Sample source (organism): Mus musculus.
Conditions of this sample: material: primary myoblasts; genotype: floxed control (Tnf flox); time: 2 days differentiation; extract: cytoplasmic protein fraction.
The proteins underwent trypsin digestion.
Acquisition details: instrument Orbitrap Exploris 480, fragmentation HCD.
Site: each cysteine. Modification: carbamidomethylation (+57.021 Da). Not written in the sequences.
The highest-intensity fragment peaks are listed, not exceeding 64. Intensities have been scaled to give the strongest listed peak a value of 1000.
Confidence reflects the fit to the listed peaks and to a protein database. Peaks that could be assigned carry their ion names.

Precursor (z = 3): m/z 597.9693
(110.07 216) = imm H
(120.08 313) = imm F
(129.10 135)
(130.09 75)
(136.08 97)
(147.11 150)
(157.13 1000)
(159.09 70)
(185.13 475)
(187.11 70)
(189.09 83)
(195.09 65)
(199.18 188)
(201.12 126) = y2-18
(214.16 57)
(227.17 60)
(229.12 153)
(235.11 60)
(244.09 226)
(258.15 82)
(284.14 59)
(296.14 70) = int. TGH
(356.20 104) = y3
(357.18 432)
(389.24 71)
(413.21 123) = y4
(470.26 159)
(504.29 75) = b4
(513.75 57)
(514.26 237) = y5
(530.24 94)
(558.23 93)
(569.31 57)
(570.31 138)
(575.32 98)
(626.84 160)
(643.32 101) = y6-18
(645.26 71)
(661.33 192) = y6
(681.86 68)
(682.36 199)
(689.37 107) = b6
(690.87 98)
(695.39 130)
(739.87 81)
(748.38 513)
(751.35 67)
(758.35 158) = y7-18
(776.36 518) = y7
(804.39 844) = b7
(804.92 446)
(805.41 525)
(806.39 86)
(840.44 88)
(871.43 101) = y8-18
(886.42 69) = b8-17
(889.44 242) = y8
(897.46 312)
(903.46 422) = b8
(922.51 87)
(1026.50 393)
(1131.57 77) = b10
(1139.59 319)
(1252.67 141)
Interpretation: KFDLGQDVIDFTGHSL, 99%
Formula: C81H122N20O26; Share of listed intensity explained: 34%; Backbone bonds with an ion: 9 of 15; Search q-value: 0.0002; Species: Mus musculus; Residues the ladder does not order: K1-L4, G5-Q6, H14-L16